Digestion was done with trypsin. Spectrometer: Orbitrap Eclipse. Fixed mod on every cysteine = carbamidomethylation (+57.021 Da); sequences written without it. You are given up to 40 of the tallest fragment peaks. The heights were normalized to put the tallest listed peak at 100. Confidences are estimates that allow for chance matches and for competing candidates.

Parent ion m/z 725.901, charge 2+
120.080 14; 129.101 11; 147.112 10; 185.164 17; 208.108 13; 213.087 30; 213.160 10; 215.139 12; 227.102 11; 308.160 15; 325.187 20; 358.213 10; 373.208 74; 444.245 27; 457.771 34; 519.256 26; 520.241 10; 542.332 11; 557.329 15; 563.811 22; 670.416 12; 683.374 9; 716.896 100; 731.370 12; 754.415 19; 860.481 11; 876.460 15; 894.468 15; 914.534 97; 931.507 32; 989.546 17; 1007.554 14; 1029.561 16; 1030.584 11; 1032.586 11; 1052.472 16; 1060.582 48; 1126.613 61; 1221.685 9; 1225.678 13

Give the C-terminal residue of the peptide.
Lysine, written K.

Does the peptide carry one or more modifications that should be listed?
No.

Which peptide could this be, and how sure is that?
  QPVPDPFLLAPEK - very strong

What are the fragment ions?
imm(F): 120.080
y1-H2O: 129.101
y1: 147.112
b2-H2O: 208.108
internal-PD: 213.087
internal-PE: 227.102
b3-NH3: 308.160
b3: 325.187
internal-PFL: 358.213
y3: 373.208
y4: 444.245
y8(2+): 457.771
b5-H2O: 519.256
b5-NH3: 520.241
internal-PFLLA: 542.332
y5: 557.329
y10(2+): 563.811
y6: 670.416
internal-PDPFLL: 683.374
precursor-H2O(2+): 716.896
b8-H2O: 876.460
b8: 894.468
y8: 914.534
b9-H2O: 989.546
b9: 1007.554
y9: 1029.561
b10-H2O: 1060.582
y10: 1126.613
y11: 1225.678